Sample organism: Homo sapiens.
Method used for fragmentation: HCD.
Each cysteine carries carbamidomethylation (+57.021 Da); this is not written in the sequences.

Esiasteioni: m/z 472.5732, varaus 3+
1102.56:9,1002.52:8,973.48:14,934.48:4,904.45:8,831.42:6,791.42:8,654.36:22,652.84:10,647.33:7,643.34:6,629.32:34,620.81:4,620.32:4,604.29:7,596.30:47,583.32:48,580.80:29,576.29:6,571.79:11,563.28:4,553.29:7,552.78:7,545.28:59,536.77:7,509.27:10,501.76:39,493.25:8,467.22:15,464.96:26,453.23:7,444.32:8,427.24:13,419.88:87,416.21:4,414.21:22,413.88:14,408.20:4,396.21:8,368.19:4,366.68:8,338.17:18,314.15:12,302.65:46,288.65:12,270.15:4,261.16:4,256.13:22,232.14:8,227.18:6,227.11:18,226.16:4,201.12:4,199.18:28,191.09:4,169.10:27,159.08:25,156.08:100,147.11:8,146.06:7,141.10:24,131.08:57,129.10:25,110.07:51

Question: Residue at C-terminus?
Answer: H (histidine).

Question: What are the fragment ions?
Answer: y1+ (156.08), y2+ (227.11), y3+ (314.15), y4+ (427.24), y6+ (583.32), y7+ (654.36), y8+ (791.42), y8++ (396.21), y9++ (453.23), y10+ (1002.52), y10++ (501.76), y11++ (545.28), y12++ (580.80), y13++ (629.32), y13+++ (419.88), b2+ (159.08), b3+ (256.13), b12+ (1102.56), y11-NH3++ (536.77), y12-H2O++ (571.79), y13-H2O++ (620.32), y13-NH3++ (620.81), a2+ (131.08), internal AP-CO (141.10), internal AP (169.10), internal LS (201.12), internal PASPN (467.22), internal PNHAGV (576.29), internal PASPNH (604.29), H immonium (110.07)

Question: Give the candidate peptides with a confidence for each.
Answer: SAPASPNHAGVLSAH
Probability correct: 99%
Other possibilities: none